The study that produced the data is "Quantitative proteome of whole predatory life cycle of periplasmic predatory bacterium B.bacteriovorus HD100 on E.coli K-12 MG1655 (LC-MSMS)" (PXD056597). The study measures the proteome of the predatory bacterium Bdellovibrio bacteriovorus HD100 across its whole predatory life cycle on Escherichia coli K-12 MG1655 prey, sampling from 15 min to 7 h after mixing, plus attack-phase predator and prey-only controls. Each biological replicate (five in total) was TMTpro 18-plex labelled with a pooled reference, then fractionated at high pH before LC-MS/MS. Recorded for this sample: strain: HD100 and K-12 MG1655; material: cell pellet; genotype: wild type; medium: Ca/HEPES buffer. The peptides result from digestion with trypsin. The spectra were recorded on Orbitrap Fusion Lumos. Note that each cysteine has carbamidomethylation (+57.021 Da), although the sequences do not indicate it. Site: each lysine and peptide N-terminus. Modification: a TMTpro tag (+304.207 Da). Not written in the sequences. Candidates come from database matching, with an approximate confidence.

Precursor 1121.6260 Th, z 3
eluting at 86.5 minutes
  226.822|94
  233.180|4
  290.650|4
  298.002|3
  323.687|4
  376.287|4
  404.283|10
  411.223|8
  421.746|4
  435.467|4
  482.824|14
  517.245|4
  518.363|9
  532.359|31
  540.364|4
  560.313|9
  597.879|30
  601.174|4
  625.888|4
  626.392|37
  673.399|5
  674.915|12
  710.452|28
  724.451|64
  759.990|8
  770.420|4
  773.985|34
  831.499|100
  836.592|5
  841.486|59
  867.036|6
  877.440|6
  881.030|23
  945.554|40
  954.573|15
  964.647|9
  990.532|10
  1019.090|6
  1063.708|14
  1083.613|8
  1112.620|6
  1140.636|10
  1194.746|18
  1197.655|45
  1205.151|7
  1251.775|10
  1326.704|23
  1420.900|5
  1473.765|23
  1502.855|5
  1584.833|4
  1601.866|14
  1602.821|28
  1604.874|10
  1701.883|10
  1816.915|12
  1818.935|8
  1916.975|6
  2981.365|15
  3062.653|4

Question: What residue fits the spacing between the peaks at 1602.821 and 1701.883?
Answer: With a residue mass of 99.068, valine (V) matches the gap of 99.062.

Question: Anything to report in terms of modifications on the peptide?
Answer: No, none.

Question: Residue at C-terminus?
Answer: R (arginine).

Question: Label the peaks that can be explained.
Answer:
376.287,a1
404.283,b1
411.223,internal PVVD
482.824,b3(2+)
532.359,b4(2+)
560.313,y5
597.879,b5(2+)
626.392,b6(2+)
673.399,y6
674.915,b7(2+)
724.451,b8(2+)
773.985,b9(2+)
831.499,b10(2+)
836.592,b2
841.486,y8
881.030,b11(2+)
945.554,b12(2+)
954.573,y9
964.647,b3
1019.090,b13(2+)
1063.708,b4
1083.613,y10
1140.636,y11
1194.746,b5
1197.655,y12
1205.151,b17(2+)
1251.775,b6
1326.704,y13
1473.765,y14
1602.821,y15
1701.883,y16
1816.915,y17

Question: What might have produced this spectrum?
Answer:
#1 VKQVMGPVVDVEFEGGELPAINSALR - 99%

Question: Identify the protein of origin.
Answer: ATP synthase subunit beta (atpD, Q6MGM7), residues 6 to 31.

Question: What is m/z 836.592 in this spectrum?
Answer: m/z 836.592, ion b2, the first 2 residues (VK), charge 1+.

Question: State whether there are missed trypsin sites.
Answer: n = 1; after K2.

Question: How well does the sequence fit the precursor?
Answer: Referenced to the computed m/z of 1121.6261, the error is -0.1 ppm.